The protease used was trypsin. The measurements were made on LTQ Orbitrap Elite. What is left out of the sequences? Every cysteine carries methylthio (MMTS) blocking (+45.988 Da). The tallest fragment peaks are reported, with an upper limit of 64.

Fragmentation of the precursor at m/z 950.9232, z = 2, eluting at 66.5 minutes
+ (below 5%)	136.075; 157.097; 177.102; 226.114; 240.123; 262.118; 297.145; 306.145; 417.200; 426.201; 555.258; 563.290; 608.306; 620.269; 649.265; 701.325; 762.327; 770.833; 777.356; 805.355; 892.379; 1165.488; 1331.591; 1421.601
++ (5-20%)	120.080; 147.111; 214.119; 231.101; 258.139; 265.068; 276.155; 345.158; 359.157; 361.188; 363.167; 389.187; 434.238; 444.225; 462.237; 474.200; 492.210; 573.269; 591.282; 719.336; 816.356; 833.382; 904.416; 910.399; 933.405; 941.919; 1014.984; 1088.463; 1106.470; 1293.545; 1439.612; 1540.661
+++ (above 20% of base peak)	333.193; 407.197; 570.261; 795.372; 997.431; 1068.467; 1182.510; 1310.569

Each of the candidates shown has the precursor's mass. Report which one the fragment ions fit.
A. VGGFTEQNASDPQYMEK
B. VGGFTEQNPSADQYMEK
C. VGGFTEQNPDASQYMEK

A. The number of matched b and y ions is 23 for A, 18 for B and 18 for C.

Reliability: confident, 99%
Peak identities: 147.111 [y1]; 276.155 [y2]; 407.197 [y3]; 570.261 [y4]; 795.372 [y6]; 910.399 [y7]; 997.431 [y8]; 1068.467 [y9]; 1182.510 [y10]; 1310.569 [y11]; 1439.612 [y12]; 1540.661 [y13]; 770.833 [y13++]; 157.097 [b2]; 214.119 [b3]; 361.188 [b4]; 462.237 [b5]; 591.282 [b6]; 719.336 [b7]; 833.382 [b8]; 904.416 [b9]; 1106.470 [b11]; 1331.591 [b13]; 389.187 [y3-H2O]; 777.356 [y6-H2O]; 1165.488 [y10-NH3]; 1293.545 [y11-NH3]; 1421.601 [y12-H2O]; 762.327 [y13-NH3++]; 444.225 [b5-H2O]; 573.269 [b6-H2O]; 701.325 [b7-H2O]; 816.356 [b8-NH3]; 1088.463 [b11-H2O]; 333.193 [a4]; 434.238 [a5]; 941.919 [parent-H2O++]; 262.118 [int GGF]; 306.145 [int GFT]; 359.157 [int TEQ]; 363.167 [int GGFT]; 649.265 [int PQYME]; 120.080 [F immonium]; 136.075 [Y immonium]